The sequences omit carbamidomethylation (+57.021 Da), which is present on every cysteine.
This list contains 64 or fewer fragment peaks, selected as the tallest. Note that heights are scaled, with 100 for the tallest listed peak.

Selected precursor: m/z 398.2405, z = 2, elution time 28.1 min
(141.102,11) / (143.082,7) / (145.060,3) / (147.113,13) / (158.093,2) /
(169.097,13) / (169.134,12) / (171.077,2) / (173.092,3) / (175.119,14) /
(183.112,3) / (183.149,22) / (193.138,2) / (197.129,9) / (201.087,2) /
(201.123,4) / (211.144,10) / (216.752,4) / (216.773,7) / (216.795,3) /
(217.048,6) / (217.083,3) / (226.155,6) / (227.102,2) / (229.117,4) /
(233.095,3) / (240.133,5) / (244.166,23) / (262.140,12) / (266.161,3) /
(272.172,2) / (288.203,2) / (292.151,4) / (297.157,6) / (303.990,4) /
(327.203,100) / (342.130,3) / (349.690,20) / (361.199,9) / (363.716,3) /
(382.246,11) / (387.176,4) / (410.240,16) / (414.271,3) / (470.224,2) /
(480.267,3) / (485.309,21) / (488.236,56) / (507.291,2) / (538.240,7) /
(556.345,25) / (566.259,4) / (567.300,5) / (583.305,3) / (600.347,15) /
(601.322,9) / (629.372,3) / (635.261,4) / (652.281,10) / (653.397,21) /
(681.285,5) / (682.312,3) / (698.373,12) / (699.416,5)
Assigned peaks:
143.082: b2
147.113: y1
226.155: y2-H2O
240.133: b3
244.166: y2
297.157: int. PAAG
327.203: y7 2+
410.240: int. PAAGL
414.271: y4
485.309: y5
507.291: int. PAAGLP
556.345: y6
653.397: y7
Proposed sequence: AAPAAGLPK - 99%
Modified residues: none | Monoisotopic mass: 794.4650 Da | Precursor mass error: +1.8 ppm | Share of listed intensity explained: 40% | Bonds covered: 6 of 8 | From protein: Palladin, cytoskeletal associated protein (PALLD, A0A3Q1MYK9) | Neutral mass: 794.466 Da

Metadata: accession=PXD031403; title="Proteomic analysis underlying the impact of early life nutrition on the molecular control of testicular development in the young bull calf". Sample origin: Bos taurus. Recorded for this sample: material: testes parenchyma. The protein sample was treated with trypsin for digestion. Recorded with HCD fragmentation (instrument: Q Exactive).